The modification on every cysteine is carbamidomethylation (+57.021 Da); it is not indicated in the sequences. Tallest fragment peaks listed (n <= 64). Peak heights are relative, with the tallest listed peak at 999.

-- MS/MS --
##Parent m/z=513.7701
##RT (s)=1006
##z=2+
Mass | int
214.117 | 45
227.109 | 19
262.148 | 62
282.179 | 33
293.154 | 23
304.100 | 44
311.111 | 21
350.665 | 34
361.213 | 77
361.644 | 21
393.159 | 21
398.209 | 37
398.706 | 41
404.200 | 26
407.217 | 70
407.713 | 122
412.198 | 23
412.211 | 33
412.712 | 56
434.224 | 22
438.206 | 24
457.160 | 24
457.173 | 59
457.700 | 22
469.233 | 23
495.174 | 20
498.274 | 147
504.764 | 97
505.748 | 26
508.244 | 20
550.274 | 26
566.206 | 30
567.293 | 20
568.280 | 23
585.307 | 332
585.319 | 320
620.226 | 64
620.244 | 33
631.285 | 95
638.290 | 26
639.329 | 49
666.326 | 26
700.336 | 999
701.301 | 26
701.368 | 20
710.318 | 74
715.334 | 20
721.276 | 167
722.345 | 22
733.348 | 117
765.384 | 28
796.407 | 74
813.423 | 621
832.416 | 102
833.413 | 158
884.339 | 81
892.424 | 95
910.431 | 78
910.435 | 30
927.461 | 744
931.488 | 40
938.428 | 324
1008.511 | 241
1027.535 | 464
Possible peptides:
1. VNLDSHVSR | almost certain
Formula: C42H71N15O15
Theoretical neutral mass: 1025.5254 Da
Intensity explained: 51%
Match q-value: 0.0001
Protein: Cobaltochelatase subunit CobS (CCNA_03115, A0A0H3CCB1)
Protein positions: 102-110
Organism: Caulobacter vibrioides
Precursor neutral mass: 1025.526 Da
Order not shown by the fragments: S8-R9
What each peak is: 214.117 [b2]; 262.148 [y2]; 293.154 [y5++]; 350.665 [y6++]; 361.213 [y3]; 398.209 [y7-H2O++]; 398.706 [y7-NH3++]; 407.217 [y7++]; 498.274 [y4]; 504.764 [precursor-H2O++]; 567.293 [y5-H2O]; 568.280 [y5-NH3]; 585.307 [y5]; 666.326 [b6]; 700.336 [y6]; 765.384 [b7]; 796.407 [y7-NH3]; 813.423 [y7]; 910.435 [y8-NH3]; 927.461 [y8]

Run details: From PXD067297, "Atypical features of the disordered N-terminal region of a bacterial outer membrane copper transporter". The sample analysed here came from Caulobacter vibrioides NA1000. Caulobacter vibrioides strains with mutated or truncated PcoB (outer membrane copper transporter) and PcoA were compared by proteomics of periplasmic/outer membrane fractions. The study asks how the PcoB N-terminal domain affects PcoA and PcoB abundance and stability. Sample conditions: strain: NA1000; medium: PYE. Proteolysis was carried out with trypsin. Spectrometer: timsTOF Pro.